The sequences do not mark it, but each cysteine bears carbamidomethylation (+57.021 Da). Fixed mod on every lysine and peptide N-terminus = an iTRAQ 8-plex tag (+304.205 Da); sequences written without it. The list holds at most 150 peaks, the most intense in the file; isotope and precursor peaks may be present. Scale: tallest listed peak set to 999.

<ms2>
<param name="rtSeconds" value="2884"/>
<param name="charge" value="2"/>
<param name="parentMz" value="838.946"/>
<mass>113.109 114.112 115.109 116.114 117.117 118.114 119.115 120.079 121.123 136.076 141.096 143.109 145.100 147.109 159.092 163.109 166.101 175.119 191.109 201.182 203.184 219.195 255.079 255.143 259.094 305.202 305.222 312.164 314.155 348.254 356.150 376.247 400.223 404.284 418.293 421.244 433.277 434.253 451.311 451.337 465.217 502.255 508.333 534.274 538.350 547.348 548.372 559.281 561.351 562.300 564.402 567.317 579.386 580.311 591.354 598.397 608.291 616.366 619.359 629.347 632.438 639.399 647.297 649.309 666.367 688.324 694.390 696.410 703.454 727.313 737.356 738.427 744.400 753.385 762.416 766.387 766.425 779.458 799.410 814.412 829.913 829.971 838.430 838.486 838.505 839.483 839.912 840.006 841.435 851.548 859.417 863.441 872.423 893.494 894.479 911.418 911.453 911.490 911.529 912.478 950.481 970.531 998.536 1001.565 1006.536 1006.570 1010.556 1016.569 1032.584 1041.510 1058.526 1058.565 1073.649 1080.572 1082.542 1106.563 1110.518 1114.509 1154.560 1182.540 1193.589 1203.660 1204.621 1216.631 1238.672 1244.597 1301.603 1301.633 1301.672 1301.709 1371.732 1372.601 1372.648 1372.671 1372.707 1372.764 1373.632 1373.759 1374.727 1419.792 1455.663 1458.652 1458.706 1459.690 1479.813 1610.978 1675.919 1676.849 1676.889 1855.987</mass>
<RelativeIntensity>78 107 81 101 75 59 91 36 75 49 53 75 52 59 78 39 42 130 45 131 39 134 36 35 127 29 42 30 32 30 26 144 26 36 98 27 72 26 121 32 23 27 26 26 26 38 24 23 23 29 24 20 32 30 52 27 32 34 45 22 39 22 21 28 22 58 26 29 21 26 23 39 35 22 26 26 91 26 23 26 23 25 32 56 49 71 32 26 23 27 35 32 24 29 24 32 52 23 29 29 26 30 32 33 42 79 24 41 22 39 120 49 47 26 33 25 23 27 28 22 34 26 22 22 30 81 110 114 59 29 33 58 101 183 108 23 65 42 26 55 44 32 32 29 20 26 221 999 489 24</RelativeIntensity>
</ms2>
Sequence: AGWFPFSYIER
Posterior probability: 99%
Modifications: only the fixed ones
Chemical formula: C75[13C]7H113N18[15N]O19
Theoretical neutral mass: 1675.8665 Da
Matched intensity: 23%
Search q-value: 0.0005
Protein match: SH3 domain-containing protein (Ahy_A03g016343, A0A445E2X0)
Taxon: Arachis hypogaea
Measured neutral mass: 1675.877 Da
Assignments:
reporter 113.109
reporter 114.112
reporter 115.109
reporter 116.114
reporter 117.117
reporter 118.114
reporter 119.115
reporter 121.123
Y immonium 136.076
W immonium 159.092
y1 175.119
a1 348.254
b1 376.247
y3-NH3 400.223
b2 433.277
y4-H2O 562.300
y4 580.311
a3 591.354
b3 619.359
a4 738.427
b4 766.425
y6 814.412
y7 911.453
b6 1010.556
y8-NH3 1041.510
y8 1058.526
y9 1244.597
y10 1301.633

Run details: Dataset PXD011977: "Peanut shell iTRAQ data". Material from Arachis hypogaea was analysed. Recorded for this sample: run type: fraction series; material: shell; extract: high-pH reversed-phase peptide fraction; itraq channels: mixed treatment conditions. Proteolytic enzyme: trypsin. The instrument used was TripleTOF 5600.